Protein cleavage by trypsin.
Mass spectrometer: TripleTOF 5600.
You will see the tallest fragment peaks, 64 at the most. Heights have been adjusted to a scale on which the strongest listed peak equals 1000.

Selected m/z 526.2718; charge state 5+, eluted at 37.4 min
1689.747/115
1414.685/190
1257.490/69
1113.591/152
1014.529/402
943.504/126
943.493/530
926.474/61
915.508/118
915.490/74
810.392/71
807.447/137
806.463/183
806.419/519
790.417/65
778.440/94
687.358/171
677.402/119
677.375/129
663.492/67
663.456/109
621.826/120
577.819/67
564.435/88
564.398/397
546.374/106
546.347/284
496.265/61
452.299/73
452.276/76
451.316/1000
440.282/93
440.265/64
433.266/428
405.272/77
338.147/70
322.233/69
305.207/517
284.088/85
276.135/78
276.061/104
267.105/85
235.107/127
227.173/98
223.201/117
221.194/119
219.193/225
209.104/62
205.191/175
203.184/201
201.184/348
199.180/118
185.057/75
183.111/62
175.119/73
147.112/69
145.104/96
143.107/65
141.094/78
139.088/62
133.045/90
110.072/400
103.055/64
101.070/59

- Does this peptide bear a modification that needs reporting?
  Yes. Present: an iTRAQ 8-plex tag on the N-terminus, carbamidomethylation on C11 and an iTRAQ 8-plex tag on K17.

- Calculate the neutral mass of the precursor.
  2626.323 Da, where the mass equals 5 times (m/z − 1.00728).

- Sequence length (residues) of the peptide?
  The peptide is 17 residues long.

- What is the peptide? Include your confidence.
  [+304.2054]-QLMEHAVEGDC[+57.0215]DFQVLK[+304.2054] - almost certain

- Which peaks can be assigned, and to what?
  451.316  y(1) +K[+304.2054]
564.398  y(2) +L
663.456  y(3) +V
433.266  b(1) +[+304.2054]-Q
546.347  b(2) +L
677.402  b(3) +M
806.419  b(4) +E
943.493  b(5) +H
1014.529  b(6) +A
1113.591  b(7) +V
621.826  b(8)^2 +E
1414.685  b(10) +GD
1689.747  b(12) +C[+57.0215]D
926.474  b(5)-NH3
405.272  a(1)
778.440  a(4)
209.104  internal-HA
267.105  internal-EH
276.061  internal-DC[+57.0215]
276.135  internal-FQ
338.147  internal-EHA
101.070  immonium Q
110.072  immonium H

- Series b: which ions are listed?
  b1, b2, b3, b4, b5, b6, b7, b8, b10 and b12.